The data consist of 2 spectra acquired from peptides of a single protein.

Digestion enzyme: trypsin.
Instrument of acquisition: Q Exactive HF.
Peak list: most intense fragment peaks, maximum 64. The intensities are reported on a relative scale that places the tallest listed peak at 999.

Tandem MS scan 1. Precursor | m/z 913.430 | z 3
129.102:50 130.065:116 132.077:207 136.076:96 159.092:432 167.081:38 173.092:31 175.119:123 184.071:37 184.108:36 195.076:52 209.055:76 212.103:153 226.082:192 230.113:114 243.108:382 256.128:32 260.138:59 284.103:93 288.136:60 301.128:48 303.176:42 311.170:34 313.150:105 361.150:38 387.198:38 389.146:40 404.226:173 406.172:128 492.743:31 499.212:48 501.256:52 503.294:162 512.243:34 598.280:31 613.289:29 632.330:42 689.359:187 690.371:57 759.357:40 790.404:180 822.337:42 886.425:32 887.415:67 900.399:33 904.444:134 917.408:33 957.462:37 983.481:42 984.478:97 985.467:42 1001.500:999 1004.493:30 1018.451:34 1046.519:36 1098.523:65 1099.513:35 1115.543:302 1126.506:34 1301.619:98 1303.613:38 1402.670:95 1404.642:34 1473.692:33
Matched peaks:
  175.119 y1
  303.176 y2
  404.226 y3
  503.294 y4
  632.330 y5
  689.359 y6
  790.404 y7
  904.444 y8
  1001.500 y9
  501.256 y9 2+
  1115.543 y10
  1301.619 y11
  1402.670 y12
  1473.692 y13
  243.108 b2
  406.172 b3
  822.337 b9
  387.198 y3-NH3
  886.425 y8-H2O
  887.415 y8-NH3
  983.481 y9-H2O
  984.478 y9-NH3
  492.743 y9-NH3 2+
  1098.523 y10-NH3
  1303.613 y25-H2O 2+
  226.082 b2-NH3
  389.146 b3-NH3
  917.408 b10-H2O
  1018.451 b11-H2O
  173.092 internal TA
  184.108 internal NP-CO
  212.103 internal NP
  230.113 internal TQ
  260.138 internal TW-CO
  288.136 internal TW
  301.128 internal WN
  313.150 internal PNT
  499.212 internal PNTGE
  598.280 internal PNTGEV
  136.076 Y immonium
  159.092 W immonium
Peptide matches:
  NQYGGTSGGLTQTATWNPNTGEVTQR (0.99)

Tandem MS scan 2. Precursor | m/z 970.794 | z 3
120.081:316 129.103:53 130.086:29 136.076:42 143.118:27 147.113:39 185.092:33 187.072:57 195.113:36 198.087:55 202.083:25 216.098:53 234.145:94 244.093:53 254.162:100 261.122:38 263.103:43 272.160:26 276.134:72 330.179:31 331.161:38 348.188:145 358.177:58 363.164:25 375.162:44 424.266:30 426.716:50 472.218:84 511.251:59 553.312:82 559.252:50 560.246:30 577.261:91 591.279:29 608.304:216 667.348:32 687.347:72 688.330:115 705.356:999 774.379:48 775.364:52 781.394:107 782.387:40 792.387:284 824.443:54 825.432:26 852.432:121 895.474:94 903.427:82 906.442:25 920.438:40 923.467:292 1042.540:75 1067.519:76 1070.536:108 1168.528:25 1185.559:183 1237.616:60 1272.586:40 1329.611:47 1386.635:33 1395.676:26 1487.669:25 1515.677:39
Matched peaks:
  147.113 y1
  234.145 y2
  348.188 y3
  511.251 y4
  608.304 y5
  705.356 y6
  792.387 y7
  920.438 y8
  1067.519 y9
  1237.616 y11
  1395.676 y13
  254.162 b2
  424.266 b4
  553.312 b5
  667.348 b7
  781.394 b8
  852.432 b9
  426.716 b9 2+
  923.467 b10
  1070.536 b11
  1185.559 b12
  1272.586 b13
  1329.611 b14
  1386.635 b15
  1515.677 b16
  129.103 y1-H2O
  130.086 y1-NH3
  330.179 y3-H2O
  331.161 y3-NH3
  591.279 y5-NH3
  687.347 y6-H2O
  688.330 y6-NH3
  774.379 y7-H2O
  775.364 y7-NH3
  903.427 y8-NH3
  906.442 b10-NH3
  1168.528 b12-NH3
  895.474 a10
  1042.540 a11
  185.092 internal SP
  187.072 internal EG
  195.113 internal PP
  198.087 internal QS-H2O
  202.083 internal NS
  216.098 internal QS
  244.093 internal EGG
  261.122 internal PY
  263.103 internal FD
  272.160 internal TGL
  276.134 internal FQ
  358.177 internal PPY
  363.164 internal FQS
  472.218 internal PPYN
  559.252 internal PPYNS
  120.081 F immonium
  136.076 Y immonium
Peptide matches:
  RPGIEGGNAAFDSGGEGTGLFQSPPYNSK (0.99)

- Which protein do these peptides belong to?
  Galactose oxidase (ALT_3262, A0AAN4PGI6, Aspergillus lentulus).

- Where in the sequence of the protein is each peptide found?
  RPGIEGGNAAFDSGGEGTGLFQSPPYNSK (35-63), NQYGGTSGGLTQTATWNPNTGEVTQR (247-272).

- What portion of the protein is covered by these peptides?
  The peptides include 55 of the 690 residues of the protein (8%).